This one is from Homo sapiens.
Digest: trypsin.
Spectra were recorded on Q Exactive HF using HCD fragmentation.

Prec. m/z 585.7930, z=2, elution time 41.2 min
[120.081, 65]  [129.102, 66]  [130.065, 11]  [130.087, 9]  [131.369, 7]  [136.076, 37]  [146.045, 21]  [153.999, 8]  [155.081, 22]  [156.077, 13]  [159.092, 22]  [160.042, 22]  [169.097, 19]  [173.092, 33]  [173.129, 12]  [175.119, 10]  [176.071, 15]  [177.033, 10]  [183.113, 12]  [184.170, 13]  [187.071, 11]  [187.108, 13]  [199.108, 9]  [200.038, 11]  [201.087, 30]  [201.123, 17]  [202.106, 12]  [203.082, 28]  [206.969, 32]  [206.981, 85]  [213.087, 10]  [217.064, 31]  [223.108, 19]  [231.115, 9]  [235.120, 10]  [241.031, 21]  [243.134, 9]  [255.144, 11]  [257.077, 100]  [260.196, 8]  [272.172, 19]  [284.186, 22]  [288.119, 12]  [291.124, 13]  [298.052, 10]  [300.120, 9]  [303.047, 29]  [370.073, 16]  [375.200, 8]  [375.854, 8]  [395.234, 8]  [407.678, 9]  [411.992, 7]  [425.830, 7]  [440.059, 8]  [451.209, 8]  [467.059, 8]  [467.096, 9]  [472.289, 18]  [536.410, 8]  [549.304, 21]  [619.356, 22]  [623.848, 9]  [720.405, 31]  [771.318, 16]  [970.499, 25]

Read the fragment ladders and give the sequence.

Precursor at m/z 585.7930 and 2+, hence neutral mass 1169.571 Da.

We read the y series from the C-terminus, starting from water plus a proton (19.018):
y1 175.119: +156.101 = R
y2 272.172: +97.053 = P
y4 472.289: +200.117 = a gap that fits L/I + S, or T + V (order open)
y5 619.356: +147.067 = F
y6 720.405: +101.049 = T
y8 970.499: +250.094 = a gap that fits C + F, or S + Y (order open)
Mass difference, last y ion to MH+: 200.08 = a gap that fits A + E, or C + P (order open)

Start at 1.007 (a proton) and follow the b series from the N-terminus:
b2 201.087: +200.080 = a gap that fits A + E, or C + P (order open)
b3 288.119: +87.032 = S

The complement of y 720.405 lies 163.06 from b 288.119: Y

What the steps support is {200.080}SYTF{200.117}PR; they leave the rest open.

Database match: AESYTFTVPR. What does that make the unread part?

- AE: calculated 200.080, observed 200.080
- TV: calculated 200.116, observed 200.117
The peptide's calculated mass is 1169.572 Da.

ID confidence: 0.99
Marked peaks: 120.081 (imm(F)), 136.076 (imm(Y)), 173.092 (a2), 720.405 (y6), 201.087 (b2), 970.499 (y8), 619.356 (y5), 272.172 (y2), 472.289 (y4), 288.119 (b3), 255.144 (y2-17), 175.119 (y1)